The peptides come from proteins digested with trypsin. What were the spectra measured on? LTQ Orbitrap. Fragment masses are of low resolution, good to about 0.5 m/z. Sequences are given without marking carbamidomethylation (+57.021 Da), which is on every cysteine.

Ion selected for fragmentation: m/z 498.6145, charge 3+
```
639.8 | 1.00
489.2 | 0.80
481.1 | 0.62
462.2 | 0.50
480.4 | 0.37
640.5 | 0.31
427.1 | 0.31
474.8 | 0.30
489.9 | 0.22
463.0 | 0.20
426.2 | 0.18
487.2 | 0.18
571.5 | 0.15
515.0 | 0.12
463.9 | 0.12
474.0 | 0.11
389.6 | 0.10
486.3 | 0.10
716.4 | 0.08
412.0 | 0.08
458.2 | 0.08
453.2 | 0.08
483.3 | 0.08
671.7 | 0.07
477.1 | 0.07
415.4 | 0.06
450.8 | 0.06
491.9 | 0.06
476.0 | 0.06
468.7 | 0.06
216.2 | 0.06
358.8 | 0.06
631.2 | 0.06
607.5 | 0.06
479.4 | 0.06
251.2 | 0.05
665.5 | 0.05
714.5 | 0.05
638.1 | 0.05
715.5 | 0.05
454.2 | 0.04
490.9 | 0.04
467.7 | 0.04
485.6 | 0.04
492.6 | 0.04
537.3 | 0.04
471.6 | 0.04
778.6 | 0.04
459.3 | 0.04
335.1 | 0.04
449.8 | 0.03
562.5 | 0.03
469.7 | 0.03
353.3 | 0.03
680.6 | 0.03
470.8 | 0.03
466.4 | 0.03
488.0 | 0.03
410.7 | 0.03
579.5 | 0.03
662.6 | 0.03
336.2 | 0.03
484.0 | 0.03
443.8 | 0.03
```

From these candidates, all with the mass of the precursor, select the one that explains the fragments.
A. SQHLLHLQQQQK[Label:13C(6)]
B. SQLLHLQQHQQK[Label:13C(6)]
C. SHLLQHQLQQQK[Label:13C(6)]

It is A, SQHLLHLQQQQK[Label:13C(6)]. Totals of matched b and y ions: 18 for A, 8 for B and 10 for C.

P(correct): 0.99
Fragment ions: y4 at 537.3, y6++ at 389.6, y8++ at 515.0, y9++ at 571.5, y10++ at 639.8, y10+++ at 427.1, b2 at 216.2, b6 at 716.4